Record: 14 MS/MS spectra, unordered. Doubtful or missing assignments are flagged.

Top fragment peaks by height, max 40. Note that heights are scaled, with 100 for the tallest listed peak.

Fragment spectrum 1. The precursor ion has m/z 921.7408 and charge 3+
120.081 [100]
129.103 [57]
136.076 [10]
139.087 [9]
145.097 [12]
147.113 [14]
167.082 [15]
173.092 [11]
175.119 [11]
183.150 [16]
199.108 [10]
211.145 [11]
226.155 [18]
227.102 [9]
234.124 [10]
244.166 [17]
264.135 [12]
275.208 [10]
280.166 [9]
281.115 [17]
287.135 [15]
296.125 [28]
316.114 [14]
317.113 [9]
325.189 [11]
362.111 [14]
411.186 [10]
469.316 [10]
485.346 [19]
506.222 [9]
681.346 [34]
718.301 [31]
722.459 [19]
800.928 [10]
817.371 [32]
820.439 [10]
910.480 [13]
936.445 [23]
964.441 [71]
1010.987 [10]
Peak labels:
ion	m/z
immonium F	120.081
a2+	145.097
b2+	173.092
y1+	175.119
b3+	287.135
y6+	681.346
Putative IDs:
  TANFLS(+79.97)GSSRPQS(+79.97)SGGFGAIPTNHGR: 10%
  TANFLS(+79.97)GSSRPQSS(+79.97)GGFGAIPTNHGR: 10%
  TANFLSGSSRPQS(+79.97)S(+79.97)GGFGAIPTNHGR: 5%
  TANFLS(+79.97)GSS(+79.97)RPQSSGGFGAIPTNHGR: 5%
  none of these: 70%

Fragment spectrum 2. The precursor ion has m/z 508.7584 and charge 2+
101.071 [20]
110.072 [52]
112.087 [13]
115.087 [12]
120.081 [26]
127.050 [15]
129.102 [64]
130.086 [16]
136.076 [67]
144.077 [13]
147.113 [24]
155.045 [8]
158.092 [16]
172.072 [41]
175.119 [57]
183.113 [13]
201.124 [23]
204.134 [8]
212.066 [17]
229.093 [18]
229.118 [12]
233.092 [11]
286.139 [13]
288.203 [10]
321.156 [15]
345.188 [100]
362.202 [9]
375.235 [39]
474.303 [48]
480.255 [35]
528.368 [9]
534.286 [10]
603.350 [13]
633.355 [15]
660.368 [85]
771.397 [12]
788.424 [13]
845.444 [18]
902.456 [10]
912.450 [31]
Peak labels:
ion	m/z
immonium Q	101.071
immonium R-NH3	112.087
a2+	144.077
b2-NH3+	155.045
y1-NH3+	158.092
b2+	172.072
y1+	175.119
internal-SL-H2O	183.113
internal-SL	201.124
b3-NH3+	212.066
b3+	229.093
internal-EV	229.118
internal-GEV	286.139
y2+	288.203
y3+	375.235
y4+	474.303
y5+	603.350
y6+	660.368
y7-NH3+	771.397
y7+	788.424
y8+	845.444
Putative IDs:
  NGGQGEVSLR: 99%
Elemental formula: C40H69N15O16
Error: -2.4 ppm
Bond coverage: 8 of 9
Order taken from the database: N1-G2

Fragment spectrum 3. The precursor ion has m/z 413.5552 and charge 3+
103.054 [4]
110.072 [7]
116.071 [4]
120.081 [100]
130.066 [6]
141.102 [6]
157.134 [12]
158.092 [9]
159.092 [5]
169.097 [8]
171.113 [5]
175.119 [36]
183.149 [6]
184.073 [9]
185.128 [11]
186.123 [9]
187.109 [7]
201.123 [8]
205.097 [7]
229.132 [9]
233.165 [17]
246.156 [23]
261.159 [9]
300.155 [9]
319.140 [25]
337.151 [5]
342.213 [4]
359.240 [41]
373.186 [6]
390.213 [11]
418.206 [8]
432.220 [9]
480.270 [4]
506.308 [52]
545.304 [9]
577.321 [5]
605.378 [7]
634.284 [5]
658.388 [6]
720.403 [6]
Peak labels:
ion	m/z
immonium F	120.081
internal-LA-CO	157.134
y1-NH3+	158.092
y1+	175.119
internal-LA	185.128
internal-VT	201.123
b2+	205.097
y2-NH3+	229.132
internal-FL-CO	233.165
y2+	246.156
internal-FL	261.159
b3+	319.140
y3-NH3+	342.213
y3+	359.240
a4+	390.213
b4+	418.206
y4+	506.308
y5+	605.378
b6+	634.284
y6+	720.403
Putative IDs:
  FGNVTDVFLAR: 99%
Elemental formula: C57H87N15O16
Error: -1.4 ppm
Bond coverage: 9 of 10
Order taken from the database: F1-G2

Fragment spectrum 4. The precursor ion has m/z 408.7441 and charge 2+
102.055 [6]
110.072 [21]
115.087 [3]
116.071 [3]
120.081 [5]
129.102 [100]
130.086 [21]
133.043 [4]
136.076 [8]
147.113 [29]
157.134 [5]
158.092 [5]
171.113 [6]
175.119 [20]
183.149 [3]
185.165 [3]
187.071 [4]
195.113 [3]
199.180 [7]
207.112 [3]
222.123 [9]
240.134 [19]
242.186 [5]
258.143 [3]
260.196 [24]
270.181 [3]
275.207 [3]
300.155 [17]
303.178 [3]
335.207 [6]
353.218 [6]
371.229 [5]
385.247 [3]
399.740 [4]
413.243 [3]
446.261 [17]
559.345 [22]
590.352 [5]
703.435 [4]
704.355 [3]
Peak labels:
ion	m/z
a1+	102.055
y1-H2O+	129.102
y1-NH3+	130.086
y1+	147.113
b2-H2O+	240.134
y2-H2O+	242.186
b2+	258.143
y2+	260.196
internal-LGE	300.155
b3-H2O+	353.218
b3+	371.229
parent-H2O++	399.740
y4+	446.261
y5+	559.345
Putative IDs:
  EKLGEIK: 95%
Elemental formula: C36H65N9O12
Error: -2.0 ppm
Bond coverage: 4 of 6
Order taken from the database: E1-K2, G4-E5

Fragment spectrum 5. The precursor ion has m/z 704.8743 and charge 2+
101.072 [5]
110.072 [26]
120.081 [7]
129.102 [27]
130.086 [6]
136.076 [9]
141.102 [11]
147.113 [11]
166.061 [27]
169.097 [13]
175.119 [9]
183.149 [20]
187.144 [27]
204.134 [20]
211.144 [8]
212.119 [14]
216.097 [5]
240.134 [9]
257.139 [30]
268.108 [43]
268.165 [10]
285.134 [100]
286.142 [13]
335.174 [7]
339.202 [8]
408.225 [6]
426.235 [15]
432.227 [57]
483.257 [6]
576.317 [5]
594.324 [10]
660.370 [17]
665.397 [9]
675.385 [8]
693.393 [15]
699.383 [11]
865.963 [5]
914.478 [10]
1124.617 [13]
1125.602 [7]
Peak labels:
ion	m/z
immonium H	110.072
immonium F	120.081
y1-H2O+	129.102
y1-NH3+	130.086
internal-PA-CO	141.102
y1+	147.113
internal-PA	169.097
internal-PI-CO	183.149
y2+	204.134
internal-PI	211.144
internal-GAS	216.097
a2+	257.139
internal-PIG	268.165
b2+	285.134
y3+	335.174
internal-PIGA	339.202
internal-PIGAS	426.235
y4+	432.227
y7+	699.383
y10+	914.478
y12+	1124.617
Putative IDs:
  FHPIGASPAVPMGK: 99%
Elemental formula: C65H101N17O16S
Error: +0.5 ppm
Bond coverage: 7 of 13
Order taken from the database: F1-H2, P3-I4, G5-S7, P8-V10

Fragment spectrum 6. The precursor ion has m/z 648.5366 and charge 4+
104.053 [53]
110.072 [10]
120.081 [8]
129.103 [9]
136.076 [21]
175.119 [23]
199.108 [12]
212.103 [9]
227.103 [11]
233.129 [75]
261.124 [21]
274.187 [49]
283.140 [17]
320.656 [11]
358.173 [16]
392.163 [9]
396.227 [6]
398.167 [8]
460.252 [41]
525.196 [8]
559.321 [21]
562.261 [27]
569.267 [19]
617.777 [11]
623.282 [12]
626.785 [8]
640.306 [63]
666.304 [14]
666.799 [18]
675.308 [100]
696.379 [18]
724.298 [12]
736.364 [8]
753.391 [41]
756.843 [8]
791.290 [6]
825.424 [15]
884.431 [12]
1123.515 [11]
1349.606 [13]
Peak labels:
ion	m/z
immonium M	104.053
immonium H	110.072
immonium Y	136.076
y1+	175.119
internal-PE-CO	199.108
internal-PN	212.103
internal-PE	227.103
internal-PY-CO	233.129
internal-PY	261.124
y2+	274.187
internal-PNA	283.140
b6++	320.656
b3+	358.173
internal-MPY	392.163
internal-PNAI	396.227
internal-DPNA	398.167
y4+	460.252
y5+	559.321
y10-H3PO4++	562.261
b5+	569.267
b6-NH3+	623.282
y11-H3PO4++	626.785
b6+	640.306
y12-H3PO4++	675.308
y6+	696.379
y12++	724.298
b7-NH3+	736.364
b7+	753.391
y13-H3PO4++	756.843
y7+	825.424
b8+	884.431
y10-H3PO4+	1123.515
y12-H3PO4+	1349.606
Putative IDs:
  KNDPNAIMPYPES(+79.97)NDEHVGEVR: 99%
Elemental formula: C106H164N31O41PS
Error: +0.5 ppm
Bond coverage: 12 of 21
Order taken from the database: K1-D3, P4-N5, P9-Y10, P11-D15, G19-E20

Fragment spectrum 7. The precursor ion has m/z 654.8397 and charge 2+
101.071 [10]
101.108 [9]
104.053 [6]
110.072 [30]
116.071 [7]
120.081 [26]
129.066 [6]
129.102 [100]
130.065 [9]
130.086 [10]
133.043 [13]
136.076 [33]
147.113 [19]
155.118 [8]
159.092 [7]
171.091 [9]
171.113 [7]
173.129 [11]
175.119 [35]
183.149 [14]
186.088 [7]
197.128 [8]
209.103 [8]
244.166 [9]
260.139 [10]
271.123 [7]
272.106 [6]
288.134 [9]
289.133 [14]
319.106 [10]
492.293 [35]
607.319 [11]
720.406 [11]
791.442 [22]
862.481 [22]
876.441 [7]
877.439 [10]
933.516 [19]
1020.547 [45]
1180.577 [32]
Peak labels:
ion	m/z
a1+	101.108
immonium F	120.081
immonium C(cam)	133.043
y1+	175.119
b2-H2O+	271.123
b2-NH3+	272.106
b2+	289.133
internal-C(+57.02)SA	319.106
y4+	492.293
y5+	607.319
y6+	720.406
y7+	791.442
y8+	862.481
y9+	933.516
y10+	1020.547
y11+	1180.577
Putative IDs:
  KC(+57.02)SAAALDVFAR: 99%
Elemental formula: C56H93N17O17S
Error: -0.6 ppm
Bond coverage: 9 of 11
Order taken from the database: V9-A11

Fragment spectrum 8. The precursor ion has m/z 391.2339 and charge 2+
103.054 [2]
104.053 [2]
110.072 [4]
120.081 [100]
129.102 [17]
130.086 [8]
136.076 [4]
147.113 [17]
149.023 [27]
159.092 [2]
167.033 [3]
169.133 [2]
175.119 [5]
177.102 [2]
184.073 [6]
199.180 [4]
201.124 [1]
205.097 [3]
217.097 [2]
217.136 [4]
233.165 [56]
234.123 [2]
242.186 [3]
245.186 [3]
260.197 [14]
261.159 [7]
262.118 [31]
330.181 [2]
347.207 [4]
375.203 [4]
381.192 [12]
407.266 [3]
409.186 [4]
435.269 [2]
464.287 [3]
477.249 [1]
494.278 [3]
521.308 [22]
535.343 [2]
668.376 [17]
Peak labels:
ion	m/z
immonium F	120.081
y1-H2O+	129.102
y1-NH3+	130.086
y1+	147.113
internal-FG-CO	177.102
internal-FG	205.097
a2+	233.165
y2-H2O+	242.186
y2+	260.197
b2+	261.159
internal-FGG	262.118
a4+	347.207
b4+	375.203
y3+	407.266
internal-FGGF	409.186
y4+	464.287
y5+	521.308
y6+	668.376
Putative IDs:
  LFGGFLK: 99%
Elemental formula: C40H60N8O8
Error: -0.2 ppm
Bond coverage: 6 of 6
Order taken from the database: none

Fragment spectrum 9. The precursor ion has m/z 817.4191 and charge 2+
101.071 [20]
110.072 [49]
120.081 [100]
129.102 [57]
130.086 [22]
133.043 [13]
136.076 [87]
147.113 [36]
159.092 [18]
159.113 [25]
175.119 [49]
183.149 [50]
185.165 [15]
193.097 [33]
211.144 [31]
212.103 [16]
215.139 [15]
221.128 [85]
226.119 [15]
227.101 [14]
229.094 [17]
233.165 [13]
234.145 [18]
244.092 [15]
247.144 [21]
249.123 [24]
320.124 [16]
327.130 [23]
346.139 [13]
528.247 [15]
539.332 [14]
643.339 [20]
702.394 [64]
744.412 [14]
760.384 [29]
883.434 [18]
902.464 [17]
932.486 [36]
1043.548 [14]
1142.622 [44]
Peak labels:
ion	m/z
immonium Q	101.071
immonium F	120.081
y1-H2O+	129.102
y1-NH3+	130.086
y1+	147.113
a2+	221.128
internal-GAP	226.119
internal-DGA	244.092
b2+	249.123
internal-FDG	320.124
b3-H2O+	346.139
internal-PLGME	528.247
y8+	932.486
y10+	1142.622
Putative IDs:
  TFDGAPLGMEQNLIK: 90%
Elemental formula: C72H116N18O23S
Error: +3.4 ppm
Bond coverage: 4 of 14
Order taken from the database: T1-F2, D3-A5, P6-L7, G8-I14

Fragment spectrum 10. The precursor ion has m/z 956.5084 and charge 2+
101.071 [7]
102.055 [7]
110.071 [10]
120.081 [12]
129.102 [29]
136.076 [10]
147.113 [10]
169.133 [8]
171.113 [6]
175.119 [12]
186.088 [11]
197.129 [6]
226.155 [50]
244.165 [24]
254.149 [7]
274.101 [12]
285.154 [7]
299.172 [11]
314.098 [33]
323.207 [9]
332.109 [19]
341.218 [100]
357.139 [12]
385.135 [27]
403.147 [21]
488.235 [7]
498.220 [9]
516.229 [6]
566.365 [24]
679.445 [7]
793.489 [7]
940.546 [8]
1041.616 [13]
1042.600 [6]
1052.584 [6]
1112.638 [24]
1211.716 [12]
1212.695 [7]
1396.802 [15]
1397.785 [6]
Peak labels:
ion	m/z
immonium Q	101.071
a1+	102.055
immonium F	120.081
y1-H2O+	129.102
y1+	147.113
internal-LG	171.113
internal-GQ	186.088
y2-H2O+	226.155
y2+	244.165
internal-SDA	274.101
internal-GQV	285.154
internal-LGQ	299.172
b3-H2O+	314.098
y3-H2O+	323.207
b3+	332.109
y3+	341.218
b4-H2O+	385.135
b4+	403.147
a5+	488.235
b5-H2O+	498.220
b5+	516.229
y5+	566.365
y6+	679.445
y7+	793.489
y8+	940.546
y9+	1041.616
y10+	1112.638
y11+	1211.716
y13+	1396.802
Putative IDs:
  ESDALGQVATFNLPKPPK: 99%
Elemental formula: C86H138N22O27
Error: -4.1 ppm
Bond coverage: 13 of 17
Order taken from the database: E1-D3, G6-Q7, P14-K15

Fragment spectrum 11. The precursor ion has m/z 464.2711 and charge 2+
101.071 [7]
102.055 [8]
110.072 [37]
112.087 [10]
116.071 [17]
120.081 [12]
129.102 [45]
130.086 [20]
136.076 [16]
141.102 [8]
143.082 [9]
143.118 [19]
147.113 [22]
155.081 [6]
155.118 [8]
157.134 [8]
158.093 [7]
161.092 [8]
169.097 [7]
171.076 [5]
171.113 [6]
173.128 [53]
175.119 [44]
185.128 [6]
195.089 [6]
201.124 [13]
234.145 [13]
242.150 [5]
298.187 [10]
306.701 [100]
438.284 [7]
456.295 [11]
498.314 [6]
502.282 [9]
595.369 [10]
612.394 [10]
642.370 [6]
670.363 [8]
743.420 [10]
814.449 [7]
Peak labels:
ion	m/z
immonium Q	101.071
immonium R-NH3	112.087
a2+	157.134
y1-NH3+	158.093
y1+	175.119
b2+	185.128
b3+	242.150
y5+	502.282
y8+	743.420
y9+	814.449
Putative IDs:
  IAGALAAQGR: 99%
Elemental formula: C39H70N14O12
Error: -2.3 ppm
Bond coverage: 5 of 9
Order taken from the database: A4-L5, A6-G9

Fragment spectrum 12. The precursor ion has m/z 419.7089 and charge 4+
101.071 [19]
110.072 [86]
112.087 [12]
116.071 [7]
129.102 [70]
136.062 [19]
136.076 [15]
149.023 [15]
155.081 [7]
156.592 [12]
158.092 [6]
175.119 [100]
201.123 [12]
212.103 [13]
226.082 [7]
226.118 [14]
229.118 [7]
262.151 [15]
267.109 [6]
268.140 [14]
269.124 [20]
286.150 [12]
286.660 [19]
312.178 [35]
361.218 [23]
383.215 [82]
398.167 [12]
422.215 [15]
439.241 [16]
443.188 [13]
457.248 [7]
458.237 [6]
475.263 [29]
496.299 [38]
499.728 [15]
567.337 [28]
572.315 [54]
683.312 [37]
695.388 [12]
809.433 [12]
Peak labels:
ion	m/z
immonium Q	101.071
immonium H	110.072
immonium R-NH3	112.087
y2++	156.592
y1-NH3+	158.092
y1+	175.119
a2+	201.123
b2+	229.118
internal-EH	267.109
y2+	312.178
y3+	383.215
y4+	496.299
y5+	567.337
y6+	695.388
y7+	809.433
Putative IDs:
  LDKEDEHNQALAHR: 99%
Elemental formula: C69H110N24O25
Error: -0.5 ppm
Bond coverage: 8 of 13
Order taken from the database: L1-D2, K3-H7

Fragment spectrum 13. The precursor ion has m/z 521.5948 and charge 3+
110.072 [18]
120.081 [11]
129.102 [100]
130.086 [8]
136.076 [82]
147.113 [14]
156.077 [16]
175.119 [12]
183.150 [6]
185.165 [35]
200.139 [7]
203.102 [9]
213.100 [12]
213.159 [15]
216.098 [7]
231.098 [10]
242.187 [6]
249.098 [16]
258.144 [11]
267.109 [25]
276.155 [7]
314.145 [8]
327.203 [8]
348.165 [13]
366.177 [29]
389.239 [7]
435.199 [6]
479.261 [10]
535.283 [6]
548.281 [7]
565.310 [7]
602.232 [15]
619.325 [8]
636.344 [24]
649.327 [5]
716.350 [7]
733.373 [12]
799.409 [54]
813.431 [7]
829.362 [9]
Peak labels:
ion	m/z
immonium H	110.072
y1-H2O+	129.102
y1-NH3+	130.086
immonium Y	136.076
y1+	147.113
internal-VL-CO	185.165
internal-TE-CO	203.102
internal-VL	213.159
internal-NT	216.098
internal-TE	231.098
b2-H2O+	249.098
y2-H2O+	258.144
b2+	267.109
y2+	276.155
b3-H2O+	348.165
b3+	366.177
y3+	389.239
b4+	479.261
b5-H2O+	548.281
y5+	619.325
b6-H2O+	649.327
y6-NH3+	716.350
y6+	733.373
Putative IDs:
  EHVLSTYNTELEK: 99%
Elemental formula: C68H107N17O25
Error: +0.1 ppm
Bond coverage: 8 of 12
Order taken from the database: E1-H2, S5-Y7, T9-E10

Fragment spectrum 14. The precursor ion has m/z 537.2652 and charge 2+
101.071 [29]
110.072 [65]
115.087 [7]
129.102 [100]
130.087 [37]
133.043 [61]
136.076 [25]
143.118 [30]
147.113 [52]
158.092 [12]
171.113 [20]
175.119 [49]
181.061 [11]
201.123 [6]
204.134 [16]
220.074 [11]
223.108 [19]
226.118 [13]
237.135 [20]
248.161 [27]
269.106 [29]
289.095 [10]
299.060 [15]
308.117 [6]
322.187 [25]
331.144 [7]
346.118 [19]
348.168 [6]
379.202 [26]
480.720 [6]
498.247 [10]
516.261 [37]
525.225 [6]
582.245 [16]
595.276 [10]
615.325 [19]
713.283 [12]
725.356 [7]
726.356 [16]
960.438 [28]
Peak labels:
ion	m/z
immonium Q	101.071
immonium H	110.072
y1-H2O+	129.102
y1-NH3+	130.087
immonium C(cam)	133.043
a2+	143.118
y1+	147.113
b2+	171.113
internal-VH	237.135
y2+	248.161
internal-HM	269.106
internal-C(+57.02)Q	289.095
b3+	331.144
internal-GC(+57.02)Q	346.118
b6++	348.168
y3+	379.202
y8++	480.720
y4-H2O+	498.247
y4+	516.261
internal-C(+57.02)QVH	525.225
y5+	615.325
y6-NH3+	726.356
y8+	960.438
Putative IDs:
  LGC(+57.02)QVHMTK: 99%
Elemental formula: C44H76N14O13S2
Error: +0.1 ppm
Bond coverage: 8 of 8
Order taken from the database: none

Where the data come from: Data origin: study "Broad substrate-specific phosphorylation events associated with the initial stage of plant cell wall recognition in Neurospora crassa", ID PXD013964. Species sampled: Neurospora crassa. Peptides were produced with trypsin as the protease. Instrument | Q Exactive.